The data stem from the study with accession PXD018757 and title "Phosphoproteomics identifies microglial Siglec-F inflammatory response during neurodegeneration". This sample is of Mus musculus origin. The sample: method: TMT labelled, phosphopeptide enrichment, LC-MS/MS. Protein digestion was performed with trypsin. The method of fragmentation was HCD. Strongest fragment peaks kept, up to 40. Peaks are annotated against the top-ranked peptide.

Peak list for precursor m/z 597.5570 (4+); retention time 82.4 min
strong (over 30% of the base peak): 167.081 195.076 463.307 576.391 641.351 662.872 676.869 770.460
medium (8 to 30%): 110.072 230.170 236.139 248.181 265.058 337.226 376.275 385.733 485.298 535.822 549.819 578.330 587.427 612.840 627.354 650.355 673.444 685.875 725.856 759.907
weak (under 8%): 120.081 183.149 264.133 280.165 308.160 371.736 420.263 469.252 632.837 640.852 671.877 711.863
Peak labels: y1 = 376.28, y2 = 463.31, y3 = 576.39, y4 = 673.44, y4(2+) = 337.23, y6(2+) = 469.25, b1 = 587.43, b5(2+) = 485.30, b6(2+) = 549.82, b7(2+) = 578.33, b10(2+) = 725.86, y5-H3PO4(2+) = 371.74, y6-H3PO4(2+) = 420.26, b8-H3PO4(2+) = 612.84, b9-H3PO4(2+) = 641.35, b10-H3PO4(2+) = 676.87, int. PS(+79.97) = 265.06, tag ion = 230.17
Proposed peptide: (+229.16)-K(+229.16)PGNNEGS(+79.97)GAPS(+79.97)PLSK(+229.16)
Probability: 99%
Not ruled out: none close
Mods: a TMT 6/10/11-plex tag on the N-terminus, a TMT 6/10/11-plex tag on K1, phosphorylation on S8, phosphorylation on S12 and a TMT 6/10/11-plex tag on K16
Formula: C88[13C]12H168N23[15N]3O36P2
Monoisotopic mass: 2386.1903 Da
Protein: Clathrin coat assembly protein AP180 (Snap91, Q61548)
Measured neutral mass: 2386.199 Da